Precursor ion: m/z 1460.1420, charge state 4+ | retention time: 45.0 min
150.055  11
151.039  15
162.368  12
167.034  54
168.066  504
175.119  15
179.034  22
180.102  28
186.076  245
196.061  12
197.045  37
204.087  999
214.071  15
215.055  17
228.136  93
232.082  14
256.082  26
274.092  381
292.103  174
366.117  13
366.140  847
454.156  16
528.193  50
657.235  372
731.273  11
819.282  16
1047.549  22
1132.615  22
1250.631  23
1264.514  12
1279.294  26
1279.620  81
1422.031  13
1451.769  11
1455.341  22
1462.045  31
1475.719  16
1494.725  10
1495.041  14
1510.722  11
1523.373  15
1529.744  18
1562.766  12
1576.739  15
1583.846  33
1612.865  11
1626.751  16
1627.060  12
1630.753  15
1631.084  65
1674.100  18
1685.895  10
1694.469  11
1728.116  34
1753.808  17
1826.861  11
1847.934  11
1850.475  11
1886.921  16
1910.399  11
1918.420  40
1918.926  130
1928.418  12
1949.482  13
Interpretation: no confident match

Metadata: The digest was prepared with trypsin. Spectra were acquired by HCD fragmentation.